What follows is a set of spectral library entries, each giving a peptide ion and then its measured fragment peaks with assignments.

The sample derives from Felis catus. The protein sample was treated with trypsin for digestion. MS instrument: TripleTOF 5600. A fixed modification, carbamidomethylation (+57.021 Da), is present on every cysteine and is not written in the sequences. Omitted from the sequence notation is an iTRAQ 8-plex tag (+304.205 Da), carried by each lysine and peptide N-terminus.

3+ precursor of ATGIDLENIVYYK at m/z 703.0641
#1 136.076 → 14 = Imm-Y
#2 139.087 → 6
#3 143.102 → 6
#4 145.105 → 11
#5 175.120 → 14
#6 201.184 → 13
#7 203.183 → 9
#8 205.193 → 9
#9 219.195 → 12
#10 221.195 → 6
#11 223.202 → 6
#12 305.211 → 13 = cleaved tag
#13 376.243 → 6 = b1
#14 404.260 → 8
#15 404.278 → 29
#16 418.289 → 6
#17 451.314 → 25 = y1
#18 475.311 → 6
#19 522.354 → 8
#20 558.335 → 8
#21 593.391 → 6
#22 604.368 → 6
#23 614.383 → 7 = y2
#24 727.379 → 5
#25 762.432 → 10 = b5
#26 777.450 → 8 = y3
#27 800.466 → 8
#28 875.513 → 6 = b6
#29 929.488 → 5
#30 989.554 → 7
#31 1000.509 → 16
#32 1000.541 → 45
#33 1099.571 → 7
#34 1099.604 → 47
#35 1099.638 → 23
#36 1100.627 → 7
#37 1118.604 → 7 = b8
#38 1257.697 → 7
#39 1403.816 → 100
#40 1404.662 → 8
Posterior probability: 99%

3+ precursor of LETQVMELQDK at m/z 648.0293
#1 104.052 → 10 = Imm-M
#2 110.071 → 7
#3 129.104 → 10
#4 136.076 → 19
#5 139.087 → 10
#6 141.096 → 9
#7 143.104 → 14
#8 145.104 → 17
#9 147.111 → 9
#10 149.116 → 8
#11 201.183 → 31
#12 203.183 → 14
#13 205.191 → 17
#14 219.194 → 16
#15 221.196 → 12
#16 223.203 → 13
#17 230.114 → 7 = int TQ
#18 233.095 → 8 = int ME-CO
#19 261.091 → 12 = int ME
#20 305.207 → 20
#21 418.295 → 51 = b1
#22 451.316 → 54 = y1
#23 547.337 → 55 = b2
#24 551.277 → 7
#25 566.339 → 36 = y2
#26 630.378 → 29 = b3-H2O
#27 665.406 → 9
#28 677.371 → 15 = y3-NH3
#29 694.409 → 15 = y3
#30 732.408 → 7
#31 748.449 → 8 = a4
#32 758.408 → 8
#33 758.430 → 11 = b4-H2O
#34 776.444 → 100 = b4
#35 777.426 → 13
#36 807.481 → 8 = y4
#37 875.506 → 57 = b5
#38 1006.562 → 12 = b6
#39 1135.566 → 8
#40 1135.596 → 14 = b7
Posterior probability: 99%

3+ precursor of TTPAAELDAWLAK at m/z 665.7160
#1 129.102 → 12
#2 130.064 → 15
#3 132.079 → 13
#4 136.075 → 23
#5 145.109 → 12
#6 147.112 → 12
#7 159.091 → 100 = Imm-W
#8 201.182 → 34
#9 203.185 → 21
#10 205.189 → 23
#11 219.195 → 41
#12 221.193 → 14
#13 223.201 → 13
#14 229.118 → 12 = int LD
#15 240.137 → 12
#16 300.141 → 24
#17 362.229 → 11
#18 388.235 → 13
#19 406.257 → 14 = b1
#20 418.294 → 12
#21 451.316 → 78 = y1
#22 489.293 → 26 = b2-H2O
#23 507.305 → 45 = b2
#24 520.322 → 14
#25 522.349 → 90 = y2
#26 548.309 → 12
#27 597.296 → 12
#28 635.432 → 33 = y3
#29 675.376 → 21
#30 675.406 → 23 = b4
#31 737.423 → 12
#32 737.458 → 41
#33 746.433 → 34 = b5
#34 746.456 → 15
#35 875.471 → 49 = b6
#36 1103.568 → 19 = b8
#37 1104.591 → 22
#38 1174.601 → 26
#39 1174.626 → 26 = b9
#40 1174.664 → 18
Posterior probability: 99%

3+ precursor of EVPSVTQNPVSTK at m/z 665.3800
#1 110.071 → 20
#2 129.101 → 16
#3 130.085 → 12
#4 136.075 → 34
#5 143.112 → 9
#6 158.080 → 8
#7 162.094 → 10
#8 169.131 → 20
#9 175.118 → 13
#10 185.094 → 11
#11 197.128 → 9 = int VP
#12 201.182 → 26
#13 219.194 → 19
#14 266.152 → 8
#15 327.127 → 9
#16 434.250 → 83 = b1
#17 435.248 → 9
#18 451.320 → 27 = y1
#19 461.296 → 8
#20 505.315 → 10
#21 505.343 → 11
#22 533.314 → 100 = b2
#23 533.337 → 41
#24 552.370 → 14 = y2
#25 639.365 → 11 = y9^2+
#26 639.401 → 42 = y3
#27 639.430 → 10
#28 640.390 → 10
#29 689.394 → 8
#30 699.386 → 16 = b4-H2O
#31 717.408 → 29 = b4
#32 738.455 → 9 = y4
#33 816.461 → 14
#34 816.491 → 8 = b5
#35 816.507 → 8
#36 835.493 → 9
#37 835.516 → 25 = y5
#38 835.542 → 9
#39 899.532 → 9
#40 1329.583 → 8
Posterior probability: 99%

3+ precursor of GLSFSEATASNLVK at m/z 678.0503
#1 143.110 → 10
#2 145.105 → 25
#3 173.093 → 11
#4 199.074 → 10
#5 201.185 → 37
#6 202.083 → 13 = int SN
#7 203.184 → 15
#8 205.193 → 18
#9 217.083 → 10
#10 219.194 → 24
#11 221.194 → 16
#12 223.201 → 10
#13 227.104 → 11
#14 305.212 → 18 = cleaved tag
#15 341.146 → 10
#16 362.233 → 24 = b1
#17 404.274 → 18
#18 447.319 → 10 = a2
#19 451.314 → 100 = y1
#20 475.314 → 46 = b2
#21 535.312 → 11
#22 544.336 → 23 = b3-H2O
#23 550.375 → 47
#24 550.398 → 28 = y2
#25 562.343 → 27 = b3
#26 606.355 → 12
#27 661.451 → 17
#28 663.469 → 10 = y3
#29 691.399 → 17 = b4-H2O
#30 709.406 → 23
#31 709.429 → 13 = b4
#32 778.440 → 17 = b5-H2O
#33 796.449 → 18 = b5
#34 806.436 → 11
#35 920.479 → 18
#36 925.481 → 33 = b6
#37 925.512 → 13
#38 996.520 → 28 = b7
#39 1079.559 → 14 = b8-H2O
#40 1079.578 → 10
Posterior probability: 99%